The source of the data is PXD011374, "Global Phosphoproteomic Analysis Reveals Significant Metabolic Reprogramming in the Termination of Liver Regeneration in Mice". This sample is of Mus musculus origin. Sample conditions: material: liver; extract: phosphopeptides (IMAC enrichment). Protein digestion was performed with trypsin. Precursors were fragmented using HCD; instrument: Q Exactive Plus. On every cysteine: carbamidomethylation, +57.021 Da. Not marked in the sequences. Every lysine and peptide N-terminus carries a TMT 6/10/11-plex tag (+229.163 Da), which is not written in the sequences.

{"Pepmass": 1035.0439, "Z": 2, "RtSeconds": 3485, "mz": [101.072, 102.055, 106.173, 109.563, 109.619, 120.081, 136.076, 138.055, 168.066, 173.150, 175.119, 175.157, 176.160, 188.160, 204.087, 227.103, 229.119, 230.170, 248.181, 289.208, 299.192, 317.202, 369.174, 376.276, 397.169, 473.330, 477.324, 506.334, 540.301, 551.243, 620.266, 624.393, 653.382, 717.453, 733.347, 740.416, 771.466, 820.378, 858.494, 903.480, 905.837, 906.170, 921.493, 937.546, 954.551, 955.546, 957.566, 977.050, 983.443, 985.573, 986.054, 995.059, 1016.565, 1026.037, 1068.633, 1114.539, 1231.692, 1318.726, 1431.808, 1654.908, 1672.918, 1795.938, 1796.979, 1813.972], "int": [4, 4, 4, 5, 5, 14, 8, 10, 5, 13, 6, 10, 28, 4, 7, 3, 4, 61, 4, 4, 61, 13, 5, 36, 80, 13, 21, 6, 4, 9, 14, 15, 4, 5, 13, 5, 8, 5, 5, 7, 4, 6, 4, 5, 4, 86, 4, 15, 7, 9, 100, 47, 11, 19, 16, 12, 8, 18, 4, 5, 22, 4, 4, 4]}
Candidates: {"S[Phospho]PGSISYLPSFFTK": 0.99}
Mods: phosphorylation on S1
Precursor error: +2.2 ppm
Bond coverage: 12 of 13
Protein match: Nuclear receptor corepressor 1 (Ncor1, Q60974)
Organism: Mus musculus
Measured neutral mass: 2068.073 Da
Residues the ladder does not order: P2-G3
Labelled peaks: 986.054 -> parent-98^2, 955.546 -> y6, 397.169 -> b1, 230.170 -> tag ion, 376.276 -> y1, 1672.918 -> y13, 477.324 -> y2, 1026.037 -> parent-18^2, 1318.726 -> y9, 1068.633 -> y7, 624.393 -> y3, 120.081 -> F immonium, 620.266 -> b4-18, 733.347 -> b5-18, 1114.539 -> b8, 1016.565 -> b8-98, 551.243 -> b3, 136.076 -> Y immonium, 1231.692 -> y8, 771.466 -> y4, 983.443 -> b7-18, 903.480 -> b7-98, 369.174 -> a1, 820.378 -> b6-18, 858.494 -> y5, 1654.908 -> y13-18, 740.416 -> b6-98, 653.382 -> b5-98, 1431.808 -> y10, 540.301 -> b4-98